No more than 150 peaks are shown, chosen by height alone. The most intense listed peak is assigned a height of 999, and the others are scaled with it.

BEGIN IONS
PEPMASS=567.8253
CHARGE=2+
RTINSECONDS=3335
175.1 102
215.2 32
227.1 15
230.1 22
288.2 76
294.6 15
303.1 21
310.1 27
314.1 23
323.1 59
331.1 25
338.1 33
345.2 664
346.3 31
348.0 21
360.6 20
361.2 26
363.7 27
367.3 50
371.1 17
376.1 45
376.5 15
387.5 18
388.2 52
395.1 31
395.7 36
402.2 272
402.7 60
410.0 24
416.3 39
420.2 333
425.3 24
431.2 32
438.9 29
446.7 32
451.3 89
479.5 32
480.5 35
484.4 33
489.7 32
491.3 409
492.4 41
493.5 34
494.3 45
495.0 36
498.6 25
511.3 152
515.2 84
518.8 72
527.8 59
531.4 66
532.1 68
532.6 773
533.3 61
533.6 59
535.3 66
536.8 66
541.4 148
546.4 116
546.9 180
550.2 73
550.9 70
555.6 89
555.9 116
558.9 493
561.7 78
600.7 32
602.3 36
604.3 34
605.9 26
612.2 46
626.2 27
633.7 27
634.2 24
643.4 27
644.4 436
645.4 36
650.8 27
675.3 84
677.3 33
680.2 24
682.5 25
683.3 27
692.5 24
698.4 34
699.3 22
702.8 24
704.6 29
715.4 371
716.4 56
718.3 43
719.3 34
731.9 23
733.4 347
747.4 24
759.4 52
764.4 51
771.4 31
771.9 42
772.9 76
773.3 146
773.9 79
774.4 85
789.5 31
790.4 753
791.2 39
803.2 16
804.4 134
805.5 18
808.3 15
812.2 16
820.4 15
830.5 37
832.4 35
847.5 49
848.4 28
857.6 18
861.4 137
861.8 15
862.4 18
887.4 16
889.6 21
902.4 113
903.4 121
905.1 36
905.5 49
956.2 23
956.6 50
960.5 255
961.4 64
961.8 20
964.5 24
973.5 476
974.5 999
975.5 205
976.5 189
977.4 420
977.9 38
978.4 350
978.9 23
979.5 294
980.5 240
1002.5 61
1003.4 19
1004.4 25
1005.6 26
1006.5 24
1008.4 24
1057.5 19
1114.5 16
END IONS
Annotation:
y1: 175.1
y3: 345.2
y4: 416.3
y6: 644.4
y7: 715.4
b1: 420.2
b2: 491.3
b5: 790.4
b6: 861.4
b7: 960.5
b3-H2O: 602.3
precursor-H2O++: 558.9
b2 iso1: 492.4
y6 iso1: 645.4
y7 iso1: 716.4
b5 iso1: 791.2
b7 iso1: 961.4
First choice: (+304.21)-DAEVAAVR
Confidence in the match: 0.99
PTMs: a TMTpro tag on the N-terminus; Formula: C42[13C]7H84N12[15N]2O16; Share of listed intensity explained: 30%; Cleavages seen: 6 of 7; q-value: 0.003; Protein: Signal transduction response regulator / Disease resistance domain-containing protein (KY5_3759, A0A291QBB7); Protein's organism: Streptomyces formicae; Measured neutral mass: 1133.636 Da; Order not shown by the fragments: E3-V4

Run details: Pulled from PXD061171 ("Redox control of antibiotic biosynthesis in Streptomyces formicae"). Sample source (organism): Streptomyces formicae. Conditions of this sample: material: whole-cell biomass; medium: SFM agar; time: 5 days growth. Digest: trypsin. Data were collected with CID fragmentation on Orbitrap Eclipse. Low-resolution MS/MS; allow 0.5 m/z on fragment masses.